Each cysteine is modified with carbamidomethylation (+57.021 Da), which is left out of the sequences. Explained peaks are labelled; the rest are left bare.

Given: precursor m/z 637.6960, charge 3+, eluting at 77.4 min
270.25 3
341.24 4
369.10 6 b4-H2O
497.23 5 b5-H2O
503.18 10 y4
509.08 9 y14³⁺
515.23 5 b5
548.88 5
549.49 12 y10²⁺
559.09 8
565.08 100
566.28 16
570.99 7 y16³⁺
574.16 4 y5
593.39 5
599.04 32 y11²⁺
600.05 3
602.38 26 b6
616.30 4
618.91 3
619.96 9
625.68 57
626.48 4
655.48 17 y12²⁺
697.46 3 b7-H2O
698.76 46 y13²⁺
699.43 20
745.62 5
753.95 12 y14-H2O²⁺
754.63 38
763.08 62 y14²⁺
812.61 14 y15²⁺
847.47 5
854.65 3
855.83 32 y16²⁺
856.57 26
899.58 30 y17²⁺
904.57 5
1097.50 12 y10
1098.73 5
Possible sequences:
1. ISSVQSIVPALEIANAHR(+6)	firm, 99%
Mods: a heavy SILAC label on R18
Elemental formula: C77[13C]6H141N25O26
Mass error: -1.0 ppm
Explained intensity: 51%
Cleavages seen: 10 of 17
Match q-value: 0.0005
Observed mass: 1910.066 Da

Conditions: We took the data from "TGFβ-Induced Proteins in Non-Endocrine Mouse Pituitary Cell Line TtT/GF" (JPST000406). The sample material stems from Mus musculus. Sample details: strain: TtT/GF; material: cultured cells; silac mix: vehicle (light) and SB431542 TGFβ receptor I inhibitor (heavy); fraction: fraction 16. enzyme=trypsin. The data come from LTQ Orbitrap. Fragments were measured at unit resolution, so match them within 0.5 m/z.